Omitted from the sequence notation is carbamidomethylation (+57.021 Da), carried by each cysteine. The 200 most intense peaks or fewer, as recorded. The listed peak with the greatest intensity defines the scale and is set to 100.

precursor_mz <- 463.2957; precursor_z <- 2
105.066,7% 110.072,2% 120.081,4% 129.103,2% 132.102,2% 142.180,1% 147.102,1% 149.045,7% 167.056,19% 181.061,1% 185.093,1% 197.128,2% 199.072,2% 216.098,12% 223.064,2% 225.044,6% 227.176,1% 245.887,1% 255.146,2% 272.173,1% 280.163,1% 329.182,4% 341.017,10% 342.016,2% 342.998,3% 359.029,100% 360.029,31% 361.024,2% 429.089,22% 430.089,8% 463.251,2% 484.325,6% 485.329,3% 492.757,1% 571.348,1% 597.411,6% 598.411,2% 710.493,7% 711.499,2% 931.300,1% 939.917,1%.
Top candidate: SQLIVLPR (confidence 0.99)
Precursor mass error: +1.3 ppm | Intensity explained: 16% | Taxon: Oryza sativa | Neutral mass: 924.577 Da | Stretches of unproven order: S1-Q2, V5-L6, P7-R8
Explained peaks: b2-NH3 = 199.072; b2 = 216.098; y2-NH3 = 255.146; y2 = 272.173; b3 = 329.182; y4 = 484.325; y4 M+1 = 485.329; y5 = 597.411; y5 M+1 = 598.411; y6 = 710.493; y6 M+1 = 711.499

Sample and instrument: Taxonomy: Oryza sativa. Conditions of this sample: material: etiolated seedlings; treatment: ethylene; dose: 10 μL/L; time: 8 h ethylene, 2-day-old seedlings; extract: GFP-Trap immunoprecipitation. The protein sample was treated with trypsin for digestion. Source instrument: Q Exactive.